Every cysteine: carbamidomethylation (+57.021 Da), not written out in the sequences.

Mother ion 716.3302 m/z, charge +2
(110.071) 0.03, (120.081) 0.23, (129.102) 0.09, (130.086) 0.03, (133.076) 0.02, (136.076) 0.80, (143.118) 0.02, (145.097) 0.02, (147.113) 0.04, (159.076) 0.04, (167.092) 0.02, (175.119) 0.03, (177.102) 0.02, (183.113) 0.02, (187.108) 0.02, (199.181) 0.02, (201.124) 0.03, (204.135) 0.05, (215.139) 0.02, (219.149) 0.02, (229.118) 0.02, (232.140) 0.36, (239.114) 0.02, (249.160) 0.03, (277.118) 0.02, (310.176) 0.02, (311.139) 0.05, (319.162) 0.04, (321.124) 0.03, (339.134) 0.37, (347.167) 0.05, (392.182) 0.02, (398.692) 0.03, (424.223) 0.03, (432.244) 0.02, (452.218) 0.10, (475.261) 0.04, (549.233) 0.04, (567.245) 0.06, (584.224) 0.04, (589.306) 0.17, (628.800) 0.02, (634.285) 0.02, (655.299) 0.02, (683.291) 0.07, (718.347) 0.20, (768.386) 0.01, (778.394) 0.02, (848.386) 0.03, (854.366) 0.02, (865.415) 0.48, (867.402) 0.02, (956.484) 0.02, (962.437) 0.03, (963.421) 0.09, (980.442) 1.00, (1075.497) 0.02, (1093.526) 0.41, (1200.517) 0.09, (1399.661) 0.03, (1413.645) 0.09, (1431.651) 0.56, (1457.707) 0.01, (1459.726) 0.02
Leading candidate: (fo)-FYIDFENKDGR
Posterior probability: 0.80
Assigned peaks: y1+ 175.119; y2+ 232.140; y3+ 347.167; y4+ 475.261; y5+ 589.306; y6+ 718.347; y7+ 865.415; y8+ 980.442; y9+ 1093.526; y10++ 628.800; b2+ 339.134; b3+ 452.218; b4+ 567.245; b9+ 1200.517; y7-NH3+ 848.386; y8-H2O+ 962.437; y8-NH3+ 963.421; b2-H2O+ 321.124; b4-H2O+ 549.233; a2+ 311.139; a3+ 424.223; prec+ 1431.651; int. ID-CO 201.124; int. ID 229.118; int. FE 277.118; int. YID 392.182; F immonium 120.081; Y immonium 136.076

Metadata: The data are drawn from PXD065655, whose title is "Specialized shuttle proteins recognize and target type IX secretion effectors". The sample is from Flavobacterium johnsoniae. Recorded for this sample: strain: CJ1827 (streptomycin-resistant derivative of ATCC 17061); material: cell lysate; medium: Casitone Yeast Extract (CYE); extract: anti-GFP co-immunoprecipitation after DSSO cross-linking. Enzymatic digestion was performed using trypsin. Acquired on Q Exactive Plus. Processing: isotope clusters collapsed and converted to charge 1; other peaks left as measured.